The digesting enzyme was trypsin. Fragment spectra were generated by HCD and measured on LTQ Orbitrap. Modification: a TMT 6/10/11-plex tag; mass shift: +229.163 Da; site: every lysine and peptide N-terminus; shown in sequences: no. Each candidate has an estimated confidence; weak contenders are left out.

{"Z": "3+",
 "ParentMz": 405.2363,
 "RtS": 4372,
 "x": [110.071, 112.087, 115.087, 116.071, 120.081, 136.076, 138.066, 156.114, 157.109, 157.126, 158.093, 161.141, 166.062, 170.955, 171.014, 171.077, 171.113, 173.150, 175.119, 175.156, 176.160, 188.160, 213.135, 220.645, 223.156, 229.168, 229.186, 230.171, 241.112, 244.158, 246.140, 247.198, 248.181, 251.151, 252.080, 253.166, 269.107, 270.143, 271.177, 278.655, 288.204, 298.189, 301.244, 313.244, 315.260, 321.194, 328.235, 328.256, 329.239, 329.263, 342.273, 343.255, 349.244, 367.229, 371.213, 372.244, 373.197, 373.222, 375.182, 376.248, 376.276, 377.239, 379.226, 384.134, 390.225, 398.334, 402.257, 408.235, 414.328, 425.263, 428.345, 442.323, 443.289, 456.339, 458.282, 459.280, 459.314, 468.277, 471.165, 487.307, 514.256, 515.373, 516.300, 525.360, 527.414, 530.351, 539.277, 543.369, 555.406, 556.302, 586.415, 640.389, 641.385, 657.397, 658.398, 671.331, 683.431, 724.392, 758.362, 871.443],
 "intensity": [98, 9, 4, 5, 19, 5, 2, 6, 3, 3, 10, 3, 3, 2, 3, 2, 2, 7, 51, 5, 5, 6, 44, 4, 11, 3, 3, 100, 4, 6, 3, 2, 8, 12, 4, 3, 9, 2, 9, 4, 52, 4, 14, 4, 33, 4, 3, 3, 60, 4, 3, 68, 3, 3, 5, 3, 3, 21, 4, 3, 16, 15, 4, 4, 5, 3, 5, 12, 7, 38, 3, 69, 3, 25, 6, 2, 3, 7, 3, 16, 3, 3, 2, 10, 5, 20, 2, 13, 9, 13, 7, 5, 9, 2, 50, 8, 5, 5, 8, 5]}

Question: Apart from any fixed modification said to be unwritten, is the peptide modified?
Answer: None to report.

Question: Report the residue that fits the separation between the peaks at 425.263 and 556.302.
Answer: Gap of 131.039 observed, consistent with residue mass 131.040 for methionine (M).

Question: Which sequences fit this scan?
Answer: ILSDMHLR
Confidence: 99%

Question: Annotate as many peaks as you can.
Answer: y1 at 175.12, y2 at 288.20, y3 at 425.26, y3²⁺ at 213.14, y4 at 556.30, y4²⁺ at 278.66, y5 at 671.33, y6 at 758.36, y7 at 871.44, b1 at 343.26, b2 at 456.34, b3 at 543.37, b4 at 658.40, y1-H2O at 157.11, y1-NH3 at 158.09, y2-NH3 at 271.18, y3-NH3 at 408.24, y4-NH3 at 539.28, y4-NH3²⁺ at 270.14, b3-H2O at 525.36, b4-H2O at 640.39, a1 at 315.26, a2 at 428.35, a3 at 515.37, HL-CO internal at 223.16, MH-CO internal at 241.11, HL internal at 251.15, MH internal at 269.11, DMH internal at 384.13, SDMH internal at 471.17, immonium H at 110.07, immonium R-NH3 at 112.09, tag ion at 230.17

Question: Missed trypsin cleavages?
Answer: It has none.

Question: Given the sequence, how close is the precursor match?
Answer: m/z calculated: 405.2357. Resulting error: +1.6 ppm.